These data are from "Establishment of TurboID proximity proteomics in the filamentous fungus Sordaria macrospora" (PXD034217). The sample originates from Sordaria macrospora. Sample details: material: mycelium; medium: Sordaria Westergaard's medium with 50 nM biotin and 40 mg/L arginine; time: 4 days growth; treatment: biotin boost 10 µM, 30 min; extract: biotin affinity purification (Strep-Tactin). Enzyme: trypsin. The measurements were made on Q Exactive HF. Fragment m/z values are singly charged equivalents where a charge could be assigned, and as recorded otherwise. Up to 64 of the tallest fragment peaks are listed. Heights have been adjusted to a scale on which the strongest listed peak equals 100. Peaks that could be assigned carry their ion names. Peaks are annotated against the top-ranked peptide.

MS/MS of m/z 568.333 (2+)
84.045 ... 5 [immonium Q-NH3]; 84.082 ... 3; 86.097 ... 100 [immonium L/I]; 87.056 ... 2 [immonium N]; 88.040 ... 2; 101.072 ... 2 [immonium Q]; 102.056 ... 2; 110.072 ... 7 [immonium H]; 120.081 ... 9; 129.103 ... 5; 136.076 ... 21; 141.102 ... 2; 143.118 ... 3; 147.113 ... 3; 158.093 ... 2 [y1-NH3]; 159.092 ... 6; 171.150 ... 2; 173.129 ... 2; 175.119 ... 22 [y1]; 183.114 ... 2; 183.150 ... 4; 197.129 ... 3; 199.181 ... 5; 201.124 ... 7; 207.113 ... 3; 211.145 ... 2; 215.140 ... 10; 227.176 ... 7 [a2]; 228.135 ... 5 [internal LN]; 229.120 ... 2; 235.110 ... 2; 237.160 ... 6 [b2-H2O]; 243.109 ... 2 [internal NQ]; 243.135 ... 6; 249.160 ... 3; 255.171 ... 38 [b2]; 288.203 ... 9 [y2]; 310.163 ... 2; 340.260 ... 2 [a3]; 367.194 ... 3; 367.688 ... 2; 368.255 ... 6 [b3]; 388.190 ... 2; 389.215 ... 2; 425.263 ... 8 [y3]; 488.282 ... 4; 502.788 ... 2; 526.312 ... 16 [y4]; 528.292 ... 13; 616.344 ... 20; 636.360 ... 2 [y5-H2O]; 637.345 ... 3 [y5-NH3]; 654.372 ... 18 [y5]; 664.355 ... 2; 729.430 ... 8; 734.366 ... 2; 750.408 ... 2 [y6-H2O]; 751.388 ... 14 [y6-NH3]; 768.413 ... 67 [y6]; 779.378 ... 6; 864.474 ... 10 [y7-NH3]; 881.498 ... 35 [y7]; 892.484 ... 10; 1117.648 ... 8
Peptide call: (fo)-ILLNQTHLR 0.85
Formula: C50H86N16O14 | Theoretical neutral mass: 1134.6509 Da | Bonds covered: 7 of 8 | Source protein: Elongation factor 3 (SMACR_03040, A0A8S8ZNZ7) | Position in protein: 451-459 | Species: Sordaria macrospora | Precursor neutral mass: 1134.651 Da | Order not shown by the fragments: I1-L2